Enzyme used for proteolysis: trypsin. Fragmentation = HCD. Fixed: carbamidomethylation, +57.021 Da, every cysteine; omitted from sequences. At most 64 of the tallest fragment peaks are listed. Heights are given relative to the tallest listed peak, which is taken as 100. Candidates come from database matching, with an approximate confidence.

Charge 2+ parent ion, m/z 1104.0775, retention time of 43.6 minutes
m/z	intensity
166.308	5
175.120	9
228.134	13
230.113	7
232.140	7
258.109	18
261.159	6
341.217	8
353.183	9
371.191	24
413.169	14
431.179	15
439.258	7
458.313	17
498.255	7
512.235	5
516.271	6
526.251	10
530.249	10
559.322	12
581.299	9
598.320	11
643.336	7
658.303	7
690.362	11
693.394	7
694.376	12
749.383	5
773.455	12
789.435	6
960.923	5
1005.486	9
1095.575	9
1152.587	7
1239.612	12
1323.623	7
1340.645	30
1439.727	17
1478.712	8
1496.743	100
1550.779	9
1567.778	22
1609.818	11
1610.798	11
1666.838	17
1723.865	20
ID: QELINLPYSNFDSLDLIGR, probability 0.99
Modifications: none | Elemental formula: C99H155N25O32 | Calculated mass: 2206.1270 Da | Precursor mass error: +6.1 ppm | Cleavages seen: 9 of 18 | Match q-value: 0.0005
What each peak is: 175.12 = y1, 228.13 = internal-IN, 230.11 = a2, 232.14 = y2, 258.11 = b2, 341.22 = internal-LIN, 353.18 = b3-H2O, 371.19 = b3, 431.18 = internal-DSLD, 458.31 = y4, 581.30 = b5-NH3, 598.32 = b5, 693.39 = b6-H2O, 694.38 = b6-NH3, 773.46 = y7, 1095.58 = precursor-NH3^2+, 1478.71 = y13-H2O, 1496.74 = y13, 1609.82 = y14, 1723.87 = y15